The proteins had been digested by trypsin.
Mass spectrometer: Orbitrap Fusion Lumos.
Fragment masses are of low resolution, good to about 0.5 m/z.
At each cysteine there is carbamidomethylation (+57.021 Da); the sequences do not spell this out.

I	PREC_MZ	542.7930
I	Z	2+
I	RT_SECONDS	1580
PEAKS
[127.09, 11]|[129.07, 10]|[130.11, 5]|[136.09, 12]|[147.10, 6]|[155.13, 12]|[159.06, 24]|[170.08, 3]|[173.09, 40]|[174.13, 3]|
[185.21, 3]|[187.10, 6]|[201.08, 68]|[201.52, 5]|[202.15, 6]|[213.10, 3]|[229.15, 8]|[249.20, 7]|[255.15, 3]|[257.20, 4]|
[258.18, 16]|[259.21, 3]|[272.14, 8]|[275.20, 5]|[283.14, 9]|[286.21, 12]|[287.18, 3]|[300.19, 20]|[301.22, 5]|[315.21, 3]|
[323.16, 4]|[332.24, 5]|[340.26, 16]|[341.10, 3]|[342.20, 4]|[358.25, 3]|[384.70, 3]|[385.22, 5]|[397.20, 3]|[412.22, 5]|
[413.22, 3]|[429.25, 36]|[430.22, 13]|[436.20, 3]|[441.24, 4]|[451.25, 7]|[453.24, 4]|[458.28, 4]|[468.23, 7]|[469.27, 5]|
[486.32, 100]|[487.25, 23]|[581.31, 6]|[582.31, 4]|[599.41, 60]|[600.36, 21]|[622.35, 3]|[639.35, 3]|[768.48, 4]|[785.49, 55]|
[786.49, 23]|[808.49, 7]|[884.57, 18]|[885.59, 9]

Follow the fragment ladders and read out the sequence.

Neutral mass 1083.571 Da (precursor m/z 542.7930, 2+).

y-ion series, C-terminus onward, starting at 19.018 (water plus a proton):
y1 147.10: +128.08 = K/Q
y2 275.20: +128.10 = K/Q
y3 332.24: +57.04 = G
y4 429.25: +97.01 = P
y6 599.41: +170.16 = a gap, perhaps A + V, or G + L/I
y7 785.49: +186.08 = W
y8 884.57: +99.08 = V
Mass difference, last y ion to MH+: 200.01 = a gap, perhaps A + E, or L/I + S, or T + V

Reading the b ions from the N-terminus, with a proton (1.007) as the start:
b2 201.08: +200.07 = a gap, perhaps A + E, or L/I + S, or T + V
b3 300.19: +99.11 = V

What the steps support is [200.07 Da]VW[170.16 Da]PG(K/Q)(K/Q); they leave the rest open.

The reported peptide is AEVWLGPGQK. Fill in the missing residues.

The gap of 200.07 is AE, calculated 200.080.
The gap of 170.16 is LG, calculated 170.106.
Peptide mass: 1083.571 Da (calculated).

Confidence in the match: very strong, 99%
Assigned peaks: y1 = 147.10, y2 = 275.20, y3 = 332.24, y4 = 429.25, y6 = 599.41, y7 = 785.49, y8 = 884.57, b2 = 201.08, b3 = 300.19, y1-H2O = 129.07, y2-H2O = 257.20, y2-NH3 = 258.18, y3-NH3 = 315.21, y4-NH3 = 412.22, y7-NH3 = 768.48, b3-NH3 = 283.14, b4-H2O = 468.23, b5-H2O = 581.31, a2 = 173.09, a3 = 272.14, a4 = 458.28, y5 or b4 = 486.32, immonium W = 159.06, y4 iso1 = 430.22, y6 iso1 = 600.36, y7 iso1 = 786.49, y8 iso1 = 885.59